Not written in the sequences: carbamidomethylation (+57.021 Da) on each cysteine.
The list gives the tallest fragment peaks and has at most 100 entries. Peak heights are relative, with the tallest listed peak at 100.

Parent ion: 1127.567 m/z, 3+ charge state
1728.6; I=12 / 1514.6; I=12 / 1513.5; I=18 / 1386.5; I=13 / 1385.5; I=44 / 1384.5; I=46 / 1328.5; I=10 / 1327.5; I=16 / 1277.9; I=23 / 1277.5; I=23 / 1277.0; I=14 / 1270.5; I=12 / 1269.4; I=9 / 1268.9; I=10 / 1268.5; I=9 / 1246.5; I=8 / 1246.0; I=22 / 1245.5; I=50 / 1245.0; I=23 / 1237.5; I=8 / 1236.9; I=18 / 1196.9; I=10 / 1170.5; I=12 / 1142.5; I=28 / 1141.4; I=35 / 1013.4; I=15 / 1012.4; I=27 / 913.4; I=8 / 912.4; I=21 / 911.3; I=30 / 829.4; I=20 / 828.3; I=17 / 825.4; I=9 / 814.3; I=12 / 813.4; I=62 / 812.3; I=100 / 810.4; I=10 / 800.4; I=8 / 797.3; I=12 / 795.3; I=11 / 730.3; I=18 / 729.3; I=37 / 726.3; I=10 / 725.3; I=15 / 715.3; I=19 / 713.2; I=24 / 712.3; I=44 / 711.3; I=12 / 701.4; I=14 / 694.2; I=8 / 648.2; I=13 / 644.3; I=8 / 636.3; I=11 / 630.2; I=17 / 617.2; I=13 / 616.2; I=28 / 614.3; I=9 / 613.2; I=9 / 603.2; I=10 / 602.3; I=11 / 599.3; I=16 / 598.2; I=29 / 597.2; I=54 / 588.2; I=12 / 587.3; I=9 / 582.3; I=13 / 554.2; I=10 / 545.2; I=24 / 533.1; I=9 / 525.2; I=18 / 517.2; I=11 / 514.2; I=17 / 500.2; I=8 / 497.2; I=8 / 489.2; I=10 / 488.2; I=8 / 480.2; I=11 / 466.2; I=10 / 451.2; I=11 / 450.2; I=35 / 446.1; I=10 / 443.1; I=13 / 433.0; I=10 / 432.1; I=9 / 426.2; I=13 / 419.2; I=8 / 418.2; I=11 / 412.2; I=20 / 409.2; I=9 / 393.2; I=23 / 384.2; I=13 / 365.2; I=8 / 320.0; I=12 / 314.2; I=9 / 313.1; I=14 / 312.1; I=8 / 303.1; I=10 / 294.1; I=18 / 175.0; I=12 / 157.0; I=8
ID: ALVGALGFVPPVVGM(ox)DLSQEGGEETVSQFFQR - 0.99
Modified residues: oxidation on M15 | Chemical formula: C151H234N38O48S | Calculated monoisotopic mass: 3379.6758 Da | Backbone bonds with an ion: 19 of 31 | Source protein: Coproporphyrinogen III oxidase (Tery_2218, Q112X7) | Species: Trichodesmium erythraeum
What each peak is: y1 175.0; y2 303.1; a4 313.1; b5 412.2; y3-H2O 432.1; y3 450.2; y3+i 451.2; a6 497.2; b6 525.2; a7 554.2; b7 582.3; y4 597.2; a8 701.4; b8-H2O 711.3; y5 725.3; b8 729.3; b8+i 730.3; y6-NH3 795.3; a9 800.4; b9-H2O 810.4; y6 812.3; y6+i 813.4; b9 828.3; y7 911.3; y7+i 912.4; y8 1012.4; y8+i 1013.4; y9 1141.4; y9+i 1142.5; y10 1270.5; y23²⁺ 1277.0; y11 1327.5; y12 1384.5; y12+i 1385.5; y13 1513.5; y13+i 1514.6; y15 1728.6

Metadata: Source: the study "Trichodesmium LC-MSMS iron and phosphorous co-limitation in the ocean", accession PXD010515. Sample origin: Trichodesmium erythraeum IMS101. Experimental condition: strain: IMS101. Digestion of the proteins employed trypsin. What were the spectra measured on? Orbitrap Fusion. Expect fragment mass errors of up to 0.5 m/z.